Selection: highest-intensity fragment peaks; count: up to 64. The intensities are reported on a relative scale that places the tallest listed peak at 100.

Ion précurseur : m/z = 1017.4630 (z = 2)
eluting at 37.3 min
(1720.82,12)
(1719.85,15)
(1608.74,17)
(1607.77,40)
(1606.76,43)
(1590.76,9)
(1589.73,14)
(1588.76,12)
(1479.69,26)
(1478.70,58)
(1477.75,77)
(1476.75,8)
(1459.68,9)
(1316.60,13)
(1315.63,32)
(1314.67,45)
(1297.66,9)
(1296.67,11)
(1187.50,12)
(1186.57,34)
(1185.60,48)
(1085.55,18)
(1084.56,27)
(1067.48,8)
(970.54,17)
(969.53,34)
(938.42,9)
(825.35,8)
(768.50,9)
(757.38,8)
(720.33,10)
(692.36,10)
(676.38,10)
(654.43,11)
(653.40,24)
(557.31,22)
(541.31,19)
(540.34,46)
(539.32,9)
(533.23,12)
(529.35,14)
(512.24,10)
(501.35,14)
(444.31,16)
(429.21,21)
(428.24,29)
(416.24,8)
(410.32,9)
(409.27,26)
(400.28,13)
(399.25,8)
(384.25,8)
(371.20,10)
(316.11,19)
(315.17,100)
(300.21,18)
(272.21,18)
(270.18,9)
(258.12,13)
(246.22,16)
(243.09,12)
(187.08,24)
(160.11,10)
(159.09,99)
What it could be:
1. GAWLEYETDSNDIMYVK, near certain, 99%
Modified residues: none
Chemical formula: C91H132N20O31S
Calculated monoisotopic mass: 2032.9088 Da
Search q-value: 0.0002
Observed mass: 2032.911 Da
Peak assignments: imm(W) at 159.09, y2 at 246.22, b3 at 315.17, a4 at 400.28, y3 at 409.27, b4 at 428.24, a5 at 529.35, b5-H2O at 539.32, y4 at 540.34, y4 iso1 at 541.31, b5 at 557.31, y5 at 653.40, y5 iso1 at 654.43, a6 at 692.36, b6 at 720.33, y6 at 768.50, y8 at 969.53, y8 iso1 at 970.54, y9-NH3 at 1067.48, y9 at 1084.56, y9 iso1 at 1085.55, y10 at 1185.60, y10 iso1 at 1186.57, y11-H2O at 1296.67, y11-H2O iso1 at 1297.66, y11 at 1314.67, y11 iso1 at 1315.63, y12-H2O at 1459.68, b13-H2O at 1476.75, y12 at 1477.75, y12 iso1 at 1478.70, y13-H2O at 1588.76, y13-NH3 at 1589.73, y13-NH3 iso1 at 1590.76, y13 at 1606.76, y13 iso1 at 1607.77, y14 at 1719.85, y14 iso1 at 1720.82

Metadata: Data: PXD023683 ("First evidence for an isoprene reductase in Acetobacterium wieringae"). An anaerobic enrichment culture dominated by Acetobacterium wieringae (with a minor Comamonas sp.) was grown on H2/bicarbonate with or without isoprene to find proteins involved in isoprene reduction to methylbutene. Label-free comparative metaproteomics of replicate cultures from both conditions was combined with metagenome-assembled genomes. Recorded for this sample: organism: enrichment culture (Acetobacterium wieringae and Comamonas sp.); material: cells; medium: H2/bicarbonate minimal medium; treatment: isoprene; time: 10 days. Protease for the digest: trypsin. Precursors were fragmented using HCD; instrument: Orbitrap Fusion Lumos. Fragment tolerance: 0.5 m/z.